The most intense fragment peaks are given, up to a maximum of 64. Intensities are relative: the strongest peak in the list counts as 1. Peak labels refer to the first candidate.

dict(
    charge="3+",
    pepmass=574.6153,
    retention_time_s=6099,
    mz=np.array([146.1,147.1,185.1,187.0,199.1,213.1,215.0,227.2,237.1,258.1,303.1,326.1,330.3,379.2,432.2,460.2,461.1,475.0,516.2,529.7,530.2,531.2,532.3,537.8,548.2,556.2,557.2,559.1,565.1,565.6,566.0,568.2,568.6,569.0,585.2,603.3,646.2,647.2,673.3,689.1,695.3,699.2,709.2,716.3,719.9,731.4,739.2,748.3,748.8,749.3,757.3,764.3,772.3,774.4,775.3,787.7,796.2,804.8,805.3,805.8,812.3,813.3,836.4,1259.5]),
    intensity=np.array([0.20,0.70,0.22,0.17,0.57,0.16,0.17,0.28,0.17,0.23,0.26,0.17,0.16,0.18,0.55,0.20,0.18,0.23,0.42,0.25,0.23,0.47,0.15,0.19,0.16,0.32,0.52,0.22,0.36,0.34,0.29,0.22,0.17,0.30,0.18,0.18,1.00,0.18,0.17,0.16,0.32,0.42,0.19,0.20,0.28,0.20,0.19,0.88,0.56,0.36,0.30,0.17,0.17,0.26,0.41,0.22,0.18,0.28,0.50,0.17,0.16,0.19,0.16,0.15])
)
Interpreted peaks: 303.1 is y2 +QR, 432.2 is y3 +E, 531.2 is y4 +V, 646.2 is y5 +D, 775.3 is y6 +E, 557.2 is y8++ +M(+15.99)W(+3.99), 1259.5 is y9 +F, 699.2 is y10++ +H, 748.3 is y11++ +V, 805.3 is y12++ +I, 227.2 is b2 +II, 326.1 is b3 +V, 774.4 is b12++, 199.1 is a2, 379.2 is b6++ or y6-H2O++, 757.3 is b6 or y6-H2O, 568.6 is precursor-H2O+++, 532.3 is y4 M+1, 647.2 is y5 M+1
Putative peptide: IIVHFM(+15.99)W(+3.99)EDVEQR, probability 0.90
Mods: oxidation on M6 and oxidation to kynurenine on W7 | Mass error: -0.1 ppm | Explained intensity: 41% | Cleavages seen: 11 of 12 | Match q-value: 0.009 | Order taken from the database: M6-W7

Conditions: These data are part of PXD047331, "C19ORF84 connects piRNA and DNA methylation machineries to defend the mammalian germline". The sample was sourced from Mus musculus. Proteins were digested with trypsin. Mass spectrometer: Orbitrap Fusion Lumos. Fragmentation method: HCD. MS2 resolution: low (0.5 m/z tolerance).